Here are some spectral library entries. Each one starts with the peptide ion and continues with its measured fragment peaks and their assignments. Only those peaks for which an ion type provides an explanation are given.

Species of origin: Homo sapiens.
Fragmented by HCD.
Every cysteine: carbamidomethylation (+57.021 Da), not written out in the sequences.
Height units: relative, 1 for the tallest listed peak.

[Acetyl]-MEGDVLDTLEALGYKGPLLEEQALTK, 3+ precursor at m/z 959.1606
[215.139:0.17] int TL; [229.118:0.11] int LD; [248.161:0.15] y2; [284.088:0.30] int EGD-18; [302.098:1.00] int EGD; [328.186:0.12] int DVL; [401.166:0.11] int EGDV; [475.150:0.53] b4; [546.220:0.10] a5; [574.216:0.29] b5;
[773.926:0.14] y14^2+; [818.422:0.13] y7; [830.468:0.13] y15^2+; [865.987:0.16] y16^2+; [930.508:0.21] y17^2+; [987.051:0.14] y18^2+; [998.460:0.10] b9-18; [1037.576:0.27] y19^2+; [1086.583:0.12] y20-17^2+; [1095.092:0.65] y20^2+;
[1141.655:0.18] y10; [1142.639:0.18] y21-18^2+; [1151.630:0.87] y21^2+; [1198.670:0.59] y11; [1201.175:0.16] y22^2+; [1258.687:0.13] y23^2+; [1287.196:0.29] y24^2+; [1326.775:0.18] y12; [1546.855:0.29] y14
Probability correct: 0.99

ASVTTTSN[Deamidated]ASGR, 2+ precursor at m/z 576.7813
[131.082:0.07] a2; [159.077:0.17] b2; [159.114:0.06] int SV-28; [173.129:0.08] int VT-28; [175.109:0.07] int TT-28; [175.120:0.07] y1; [183.114:0.05] int VT-18; [185.093:0.08] int TT-18; [187.109:0.05] int SV; [201.124:0.16] int VT;
[203.104:0.07] int TT; [240.135:0.39] b3-18; [258.146:0.08] b3; [270.146:0.07] int SVT-18; [288.157:0.05] int SVT; [319.174:0.06] y3; [341.184:0.10] b4-18; [359.194:0.15] b4; [390.211:0.36] y4; [442.232:0.06] b5-18;
[488.740:0.04] y10-18^2+; [505.239:0.21] y5; [592.271:0.44] y6; [693.320:0.62] y7; [794.368:0.72] y8; [877.404:0.07] y9-18; [895.416:1.00] y9; [994.485:0.10] y10
Probability correct: 0.99